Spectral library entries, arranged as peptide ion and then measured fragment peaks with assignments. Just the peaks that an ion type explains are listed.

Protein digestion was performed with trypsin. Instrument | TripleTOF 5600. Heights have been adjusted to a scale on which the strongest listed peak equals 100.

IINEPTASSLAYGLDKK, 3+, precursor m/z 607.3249
BEGIN PEAKS
{70.065, 9} [immonium P]
{86.097, 79} [immonium L/I]
{129.102, 6} [y1-H2O]
{199.176, 55} [a2]
{216.094, 12} [int. NE-CO]
{226.080, 9} [int. NE-H2O]
{227.171, 26} [b2]
{228.135, 6} [int. IN]
{244.096, 13} [int. NE]
{275.208, 13} [y2]
{341.212, 7} [b3]
{357.182, 6} [int. INE]
{560.336, 10} [y5]
{723.403, 9} [y6]
{794.443, 12} [y7]
{994.560, 5} [y9]
{1081.580, 6} [y10]
{1082.601, 6} [y10 iso1]
{1152.624, 8} [y11]
{1350.725, 100} [y13]
{1461.765, 8} [y14-H2O]
{1593.816, 44} [y15]
{1706.907, 11} [y16]
END PEAKS
Certainty: 0.99